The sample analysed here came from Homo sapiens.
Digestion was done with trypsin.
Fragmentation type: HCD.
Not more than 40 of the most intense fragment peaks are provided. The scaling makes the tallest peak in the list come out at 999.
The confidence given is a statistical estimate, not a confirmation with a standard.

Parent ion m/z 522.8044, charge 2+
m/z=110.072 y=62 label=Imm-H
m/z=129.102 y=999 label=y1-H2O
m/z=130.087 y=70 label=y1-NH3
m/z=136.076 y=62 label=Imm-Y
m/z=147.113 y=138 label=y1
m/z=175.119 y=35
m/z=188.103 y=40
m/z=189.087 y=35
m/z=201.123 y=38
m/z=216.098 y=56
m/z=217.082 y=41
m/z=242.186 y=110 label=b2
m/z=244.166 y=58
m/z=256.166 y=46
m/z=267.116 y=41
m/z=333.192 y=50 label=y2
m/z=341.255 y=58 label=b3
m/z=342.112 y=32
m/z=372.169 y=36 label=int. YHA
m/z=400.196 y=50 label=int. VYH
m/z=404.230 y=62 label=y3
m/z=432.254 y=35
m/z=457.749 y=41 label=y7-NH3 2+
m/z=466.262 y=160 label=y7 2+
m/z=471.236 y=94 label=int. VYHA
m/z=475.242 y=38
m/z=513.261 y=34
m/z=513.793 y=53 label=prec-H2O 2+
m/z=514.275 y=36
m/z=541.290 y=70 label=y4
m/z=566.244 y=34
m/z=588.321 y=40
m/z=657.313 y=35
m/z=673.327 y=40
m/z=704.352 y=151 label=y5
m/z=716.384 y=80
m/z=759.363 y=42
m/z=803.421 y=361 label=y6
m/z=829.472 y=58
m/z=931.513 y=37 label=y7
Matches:
* LKVYHAWK, 99%
Elemental formula: C52H77N13O10
Theoretical neutral mass: 1043.5916 Da
Error: +2.5 ppm
Explained intensity: 75%
Bond coverage: 7 of 7
Source protein: Unconventional myosin-VI (MYO6, Q9UM54)
Position in protein: 1118-1125
Protein's organism: Homo sapiens
Observed mass: 1043.594 Da
Stretches of unproven order: none